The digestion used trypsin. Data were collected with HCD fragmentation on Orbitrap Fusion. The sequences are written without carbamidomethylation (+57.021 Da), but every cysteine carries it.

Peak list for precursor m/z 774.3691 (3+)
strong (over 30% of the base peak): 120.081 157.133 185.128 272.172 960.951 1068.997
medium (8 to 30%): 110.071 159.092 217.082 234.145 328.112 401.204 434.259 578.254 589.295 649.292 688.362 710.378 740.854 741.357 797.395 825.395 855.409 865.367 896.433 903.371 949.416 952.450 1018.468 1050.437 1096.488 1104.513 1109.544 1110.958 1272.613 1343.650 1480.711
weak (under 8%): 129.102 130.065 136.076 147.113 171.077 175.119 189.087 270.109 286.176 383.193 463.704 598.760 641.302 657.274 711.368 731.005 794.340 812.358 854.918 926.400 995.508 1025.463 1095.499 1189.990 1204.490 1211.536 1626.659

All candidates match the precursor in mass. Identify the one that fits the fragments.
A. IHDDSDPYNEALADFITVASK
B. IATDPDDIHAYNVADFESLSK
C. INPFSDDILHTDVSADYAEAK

Answer: B
b and y ions matched in the spectrum: 3 for A, 21 for B and 3 for C.

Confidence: 99%
Explained peaks: y1 at 147.113; y2 at 234.145; y4 at 434.259; y6 at 710.378; y7 at 825.395; y8 at 896.433; y9 at 995.508; y10 at 1109.544; y11 at 1272.613; y12 at 1343.650; y13 at 1480.711; y13²⁺ at 740.854; y14²⁺ at 797.395; y15²⁺ at 854.918; y17²⁺ at 960.951; y18²⁺ at 1018.468; y19²⁺ at 1068.997; y20²⁺ at 1104.513; b2 at 185.128; b3 at 286.176; b4 at 401.204; y1-H2O at 129.102; y17-NH3²⁺ at 952.450; y20-H2O²⁺ at 1095.499; b4-H2O at 383.193; a2 at 157.133; internal-TD-CO at 189.087; internal-TD at 217.082; internal-DPD at 328.112; internal-PDDIH at 578.254; internal-PDDIHA at 649.292; immonium H at 110.071; immonium F at 120.081; immonium Y at 136.076; y13²⁺+i at 741.357